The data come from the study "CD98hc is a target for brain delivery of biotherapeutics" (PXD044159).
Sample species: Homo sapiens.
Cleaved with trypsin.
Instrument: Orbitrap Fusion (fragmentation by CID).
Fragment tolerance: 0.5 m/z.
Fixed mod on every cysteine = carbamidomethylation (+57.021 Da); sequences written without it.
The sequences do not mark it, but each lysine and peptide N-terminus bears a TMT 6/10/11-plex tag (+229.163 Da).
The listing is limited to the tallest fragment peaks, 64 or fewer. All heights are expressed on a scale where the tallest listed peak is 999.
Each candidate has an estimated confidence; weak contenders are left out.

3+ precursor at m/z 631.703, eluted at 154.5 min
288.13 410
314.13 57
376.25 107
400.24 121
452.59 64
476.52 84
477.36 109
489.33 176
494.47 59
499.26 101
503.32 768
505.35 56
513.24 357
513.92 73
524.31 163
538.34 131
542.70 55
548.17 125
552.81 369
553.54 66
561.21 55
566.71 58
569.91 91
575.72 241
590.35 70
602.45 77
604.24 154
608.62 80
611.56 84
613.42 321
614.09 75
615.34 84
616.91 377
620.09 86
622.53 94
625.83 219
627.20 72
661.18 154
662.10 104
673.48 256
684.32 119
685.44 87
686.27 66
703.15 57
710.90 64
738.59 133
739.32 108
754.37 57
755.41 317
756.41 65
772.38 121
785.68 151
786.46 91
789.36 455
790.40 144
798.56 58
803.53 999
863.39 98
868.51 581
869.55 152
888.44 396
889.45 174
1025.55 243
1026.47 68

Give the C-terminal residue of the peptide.
R (arginine).

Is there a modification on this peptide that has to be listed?
None.

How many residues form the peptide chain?
Length: 14 residues.

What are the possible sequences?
{"GILNQLHVQLMELR": "almost certain"}

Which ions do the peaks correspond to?
288.13: y2 | 400.24: b2 | 503.32: b7^2 | 513.24: y8^2 or b3 | 548.17: y4 | 552.81: b8^2 | 569.91: y9^2 | 616.91: b9^2 | 627.20: b4 | 661.18: y5 | 673.48: b10^2 | 755.41: b5 | 756.41: b5 13C | 772.38: y6-17 | 789.36: y6 | 790.40: y6 13C | 803.53: b12^2 | 868.51: b6 | 869.55: b6 13C | 888.44: y7 | 889.45: y7 13C | 1025.55: y8 | 1026.47: y8 13C

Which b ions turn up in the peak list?
b2, b4, b5, b6, b7, b8, b9, b10 and b12.